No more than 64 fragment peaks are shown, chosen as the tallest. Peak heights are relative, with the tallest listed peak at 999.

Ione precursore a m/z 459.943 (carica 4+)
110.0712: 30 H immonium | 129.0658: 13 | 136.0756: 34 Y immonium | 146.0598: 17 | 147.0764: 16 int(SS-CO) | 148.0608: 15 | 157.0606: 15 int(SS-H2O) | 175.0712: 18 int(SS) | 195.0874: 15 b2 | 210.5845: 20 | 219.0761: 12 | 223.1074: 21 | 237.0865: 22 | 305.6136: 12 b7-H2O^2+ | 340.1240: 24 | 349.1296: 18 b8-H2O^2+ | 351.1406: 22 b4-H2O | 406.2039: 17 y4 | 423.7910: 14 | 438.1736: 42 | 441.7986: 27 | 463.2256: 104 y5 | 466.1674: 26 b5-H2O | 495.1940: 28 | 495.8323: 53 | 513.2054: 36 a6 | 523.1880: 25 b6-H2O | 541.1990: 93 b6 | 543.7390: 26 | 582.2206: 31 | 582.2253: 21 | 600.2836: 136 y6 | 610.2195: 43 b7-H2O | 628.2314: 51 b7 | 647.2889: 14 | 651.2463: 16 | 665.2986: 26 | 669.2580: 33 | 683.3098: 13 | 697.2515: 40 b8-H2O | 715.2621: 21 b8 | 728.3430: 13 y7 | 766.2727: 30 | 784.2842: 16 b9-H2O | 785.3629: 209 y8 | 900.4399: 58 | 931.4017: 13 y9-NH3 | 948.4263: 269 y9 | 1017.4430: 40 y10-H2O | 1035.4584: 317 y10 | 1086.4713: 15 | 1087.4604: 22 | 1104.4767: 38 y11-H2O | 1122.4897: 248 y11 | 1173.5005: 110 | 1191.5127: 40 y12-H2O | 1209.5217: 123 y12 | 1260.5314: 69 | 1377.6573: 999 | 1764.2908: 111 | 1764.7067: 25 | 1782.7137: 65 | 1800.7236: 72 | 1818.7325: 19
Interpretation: HGSSS(fo)GSSSSYGQHGSGSR
Certainty: 45%
Other candidates: HGSSSGS(fo)SSSYGQHGSGSR (confidence 30%); HGS(fo)SSGSSSSYGQHGSGSR (confidence 5%); HGSS(fo)SGSSSSYGQHGSGSR (confidence 5%)
Same sequence; the site is what is uncertain.
Protein match: Hornerin (HRNR, Q86YZ3)

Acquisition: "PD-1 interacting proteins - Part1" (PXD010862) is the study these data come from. Taxon: Mus musculus. Experimental condition: material: CD4+ effector T cells; extract: Strep-Tactin affinity purification of PD-1 complexes. The peptides result from digestion with trypsin. The instrument in this experiment was Orbitrap Fusion Lumos. Where isotope peaks gave a fragment's charge, it was converted to its singly charged m/z.